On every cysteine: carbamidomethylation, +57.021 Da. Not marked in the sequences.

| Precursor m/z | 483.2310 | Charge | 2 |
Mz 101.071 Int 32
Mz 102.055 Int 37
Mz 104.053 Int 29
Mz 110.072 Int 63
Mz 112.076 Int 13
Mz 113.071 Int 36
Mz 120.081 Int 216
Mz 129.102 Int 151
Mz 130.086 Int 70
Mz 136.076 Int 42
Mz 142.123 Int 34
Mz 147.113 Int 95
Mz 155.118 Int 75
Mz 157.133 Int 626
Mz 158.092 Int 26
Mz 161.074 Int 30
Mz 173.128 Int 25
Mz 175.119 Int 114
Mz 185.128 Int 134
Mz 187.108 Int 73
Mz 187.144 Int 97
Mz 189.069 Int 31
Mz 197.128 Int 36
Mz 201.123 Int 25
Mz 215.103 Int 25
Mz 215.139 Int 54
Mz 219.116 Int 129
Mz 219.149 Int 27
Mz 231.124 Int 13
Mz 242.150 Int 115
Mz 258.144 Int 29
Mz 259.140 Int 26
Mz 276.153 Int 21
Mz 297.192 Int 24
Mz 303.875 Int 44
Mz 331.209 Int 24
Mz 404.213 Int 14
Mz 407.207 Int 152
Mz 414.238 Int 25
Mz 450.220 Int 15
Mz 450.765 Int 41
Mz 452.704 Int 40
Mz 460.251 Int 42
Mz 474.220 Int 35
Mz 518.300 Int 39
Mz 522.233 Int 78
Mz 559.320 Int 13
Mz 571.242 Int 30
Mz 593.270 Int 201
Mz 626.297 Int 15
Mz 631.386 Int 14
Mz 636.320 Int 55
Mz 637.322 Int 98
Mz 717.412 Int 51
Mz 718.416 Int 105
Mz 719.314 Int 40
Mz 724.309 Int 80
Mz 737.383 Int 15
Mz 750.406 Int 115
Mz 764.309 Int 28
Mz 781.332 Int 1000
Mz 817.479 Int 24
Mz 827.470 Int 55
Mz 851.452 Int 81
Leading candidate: AIGMADMTR
Assignment confidence: 99%
Mods: none; Chemical formula: C38H68N12O13S2; Monoisotopic mass: 964.4470 Da; Error: +0.4 ppm; Share of listed intensity explained: 53%; Cleavages seen: 6 of 8; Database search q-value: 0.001; Observed mass: 964.447 Da
Fragment ions: 175.119 -> y1 | 407.207 -> y3 | 522.233 -> y4 | 593.270 -> y5 | 724.309 -> y6 | 781.332 -> y7 | 185.128 -> b2 | 242.150 -> b3 | 158.092 -> y1-NH3 | 259.140 -> y2-NH3 | 764.309 -> y7-NH3 | 157.133 -> a2 | 474.220 -> precursor-H2O²⁺ | 161.074 -> int GM-CO | 189.069 -> int GM | 104.053 -> imm. M

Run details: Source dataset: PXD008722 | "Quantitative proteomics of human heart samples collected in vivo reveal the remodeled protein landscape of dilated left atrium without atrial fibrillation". Biological source: Homo sapiens. Recorded for this sample: material: right atrium biopsy; clinical group: mitral valve regurgitation; fraction: 7. The proteins were cleaved with trypsin. The peptide ions were fragmented by HCD; the mass spectrometer was Q Exactive.